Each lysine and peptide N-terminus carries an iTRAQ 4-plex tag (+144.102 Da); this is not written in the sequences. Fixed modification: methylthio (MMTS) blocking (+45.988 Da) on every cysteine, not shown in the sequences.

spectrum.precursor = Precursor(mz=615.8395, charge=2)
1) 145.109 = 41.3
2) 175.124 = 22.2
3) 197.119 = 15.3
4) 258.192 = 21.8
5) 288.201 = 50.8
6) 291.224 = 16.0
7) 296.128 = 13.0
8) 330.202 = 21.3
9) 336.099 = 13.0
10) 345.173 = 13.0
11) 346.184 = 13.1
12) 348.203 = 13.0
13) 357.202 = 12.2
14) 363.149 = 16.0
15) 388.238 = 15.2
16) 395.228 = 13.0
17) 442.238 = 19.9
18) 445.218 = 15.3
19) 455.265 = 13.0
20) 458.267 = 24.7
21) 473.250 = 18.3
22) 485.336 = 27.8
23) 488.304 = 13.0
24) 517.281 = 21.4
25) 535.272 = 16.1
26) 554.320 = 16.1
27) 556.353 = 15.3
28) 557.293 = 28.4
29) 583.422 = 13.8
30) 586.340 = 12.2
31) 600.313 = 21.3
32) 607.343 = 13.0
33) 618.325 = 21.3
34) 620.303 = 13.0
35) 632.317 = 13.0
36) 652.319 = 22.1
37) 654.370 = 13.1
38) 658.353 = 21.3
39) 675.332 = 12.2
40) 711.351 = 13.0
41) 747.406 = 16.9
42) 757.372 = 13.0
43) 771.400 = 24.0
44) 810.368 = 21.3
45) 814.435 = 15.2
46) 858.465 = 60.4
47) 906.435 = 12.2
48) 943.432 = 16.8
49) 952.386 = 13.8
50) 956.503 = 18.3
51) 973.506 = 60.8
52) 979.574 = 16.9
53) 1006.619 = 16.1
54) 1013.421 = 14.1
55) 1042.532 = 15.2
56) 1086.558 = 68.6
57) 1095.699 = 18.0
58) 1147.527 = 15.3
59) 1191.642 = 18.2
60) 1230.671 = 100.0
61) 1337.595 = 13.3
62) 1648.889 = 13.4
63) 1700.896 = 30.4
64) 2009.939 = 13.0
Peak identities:
145.11  intact tag
258.19  b1
288.20  y2
442.24  b3-H2O
517.28  b4
600.31  b5-H2O
607.34  p-NH3^2
618.33  b5
814.44  b7
858.47  y8
973.51  y9
1230.67  p
Proposed sequence: LDSGTPVEIR
Reliability: 99%
Modified residues: only the fixed ones | Calculated monoisotopic mass: 1229.6738 Da | Intensity explained: 33% | Bond coverage: 6 of 9 | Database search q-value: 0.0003 | Residues the ladder does not order: S3-G4, P6-V7, I9-R10

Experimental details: Species of origin: Acidithiobacillus ferrooxidans ATCC 53993. Conditions of this sample: strain: ATCC 53993; material: cells; itraq mix: control (114), adapted to 100 mM CdSO4 (115), 60 min shock in 75 mM CdSO4 (116). Cleavage enzyme: trypsin. The instrument was TripleTOF 5600.